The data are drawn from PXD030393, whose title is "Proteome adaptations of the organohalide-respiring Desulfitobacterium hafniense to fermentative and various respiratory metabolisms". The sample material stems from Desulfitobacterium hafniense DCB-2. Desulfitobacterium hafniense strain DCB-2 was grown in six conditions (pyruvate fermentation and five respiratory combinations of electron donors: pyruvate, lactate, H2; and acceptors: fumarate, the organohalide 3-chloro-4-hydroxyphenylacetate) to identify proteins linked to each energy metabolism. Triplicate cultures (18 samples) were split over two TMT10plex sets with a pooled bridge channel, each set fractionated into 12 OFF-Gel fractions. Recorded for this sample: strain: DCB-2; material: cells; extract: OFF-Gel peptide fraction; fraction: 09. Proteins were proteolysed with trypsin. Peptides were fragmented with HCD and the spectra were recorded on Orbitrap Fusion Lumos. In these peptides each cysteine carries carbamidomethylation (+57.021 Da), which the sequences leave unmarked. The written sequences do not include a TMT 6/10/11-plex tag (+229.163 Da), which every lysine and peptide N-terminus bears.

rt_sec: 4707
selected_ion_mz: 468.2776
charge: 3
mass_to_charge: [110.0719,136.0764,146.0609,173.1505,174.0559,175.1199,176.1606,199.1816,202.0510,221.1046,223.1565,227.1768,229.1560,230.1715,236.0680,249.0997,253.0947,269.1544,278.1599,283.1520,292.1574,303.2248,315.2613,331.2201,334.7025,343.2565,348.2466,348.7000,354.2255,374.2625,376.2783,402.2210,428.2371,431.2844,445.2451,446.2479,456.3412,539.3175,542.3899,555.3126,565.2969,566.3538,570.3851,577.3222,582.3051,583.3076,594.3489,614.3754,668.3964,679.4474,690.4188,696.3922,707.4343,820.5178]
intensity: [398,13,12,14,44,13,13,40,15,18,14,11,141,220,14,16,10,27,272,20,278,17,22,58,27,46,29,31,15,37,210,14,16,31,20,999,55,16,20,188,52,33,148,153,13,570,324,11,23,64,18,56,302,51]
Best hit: TDHLLW[Dioxidation]K
Posterior probability: 0.90
Elemental formula: C59[13C]8H105N13[15N]2O17
Calculated monoisotopic mass: 1401.8022 Da
Intensity explained: 77%
Cleavages seen: 6 of 6
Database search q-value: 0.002
Protein's organism: Desulfitobacterium hafniense
Precursor neutral mass: 1401.811 Da
Order taken from the database: none
Fragment assignments: 110.0719 = imm(H) | 199.1816 = int. LL-CO | 227.1768 = int. LL | 230.1715 = cleaved tag | 253.0947 = int. DH | 283.1520 = b3-H2O++ | 292.1574 = b3++ | 303.2248 = a1+ | 331.2201 = b1+ | 348.7000 = b4++ | 376.2783 = y1+ | 428.2371 = b2-H2O+ | 445.2451 = int. LLW[Dioxidation] | 446.2479 = b2+ | 555.3126 = a3+ | 565.2969 = b3-H2O+ | 577.3222 = y2-NH3+ | 582.3051 = int. HLLW[Dioxidation] | 583.3076 = b3+ | 594.3489 = y2+ | 668.3964 = a4+ | 696.3922 = b4+ | 707.4343 = y3+ | 820.5178 = y4+